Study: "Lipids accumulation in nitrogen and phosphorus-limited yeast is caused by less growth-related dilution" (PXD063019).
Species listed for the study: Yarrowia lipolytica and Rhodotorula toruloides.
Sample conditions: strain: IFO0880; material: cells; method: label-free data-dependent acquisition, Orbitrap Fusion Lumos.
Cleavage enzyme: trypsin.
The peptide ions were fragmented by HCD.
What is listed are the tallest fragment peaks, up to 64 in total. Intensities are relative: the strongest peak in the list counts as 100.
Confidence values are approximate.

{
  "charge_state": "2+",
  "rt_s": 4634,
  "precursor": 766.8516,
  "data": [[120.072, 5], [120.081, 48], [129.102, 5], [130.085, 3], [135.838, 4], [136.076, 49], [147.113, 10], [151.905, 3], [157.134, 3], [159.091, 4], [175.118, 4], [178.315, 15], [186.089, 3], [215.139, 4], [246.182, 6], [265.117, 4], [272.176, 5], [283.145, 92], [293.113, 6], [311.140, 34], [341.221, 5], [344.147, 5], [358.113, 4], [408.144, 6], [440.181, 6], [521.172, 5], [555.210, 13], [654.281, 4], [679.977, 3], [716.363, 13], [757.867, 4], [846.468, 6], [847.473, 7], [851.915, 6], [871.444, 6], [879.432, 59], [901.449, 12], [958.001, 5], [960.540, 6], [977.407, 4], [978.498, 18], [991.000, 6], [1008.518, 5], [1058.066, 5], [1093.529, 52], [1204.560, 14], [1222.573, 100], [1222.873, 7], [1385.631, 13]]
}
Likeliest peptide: FYEDVYC[+125.0477]ELVK
Confidence: high
Chemical formula: C72H101N13O22S
Monoisotopic mass: 1531.6905 Da
Matched intensity: 80%
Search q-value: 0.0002
Protein: RHTO0S06e01090g1_1 (FGENESH: predicted gene_2.44, A0A061B140)
Taxon: Rhodotorula toruloides
Fragment assignments:
| m/z | ion |
|---|---|
| 120.08 | immonium F |
| 129.10 | y1-H2O |
| 130.09 | y1-NH3 |
| 136.08 | immonium Y |
| 147.11 | y1 |
| 246.18 | y2 |
| 265.12 | int. YE-CO |
| 283.15 | a2 |
| 293.11 | int. YE |
| 311.14 | b2 |
| 344.15 | int. EDV |
| 408.14 | int. YED |
| 440.18 | b3 |
| 521.17 | int. YC[+125.0477]E |
| 555.21 | b4 |
| 654.28 | b5 |
| 716.36 | y5 |
| 879.43 | y6 |
| 978.50 | y7 |
| 1093.53 | y8 |
| 1204.56 | y9-H2O |
| 1222.57 | y9 |
| 1385.63 | y10 |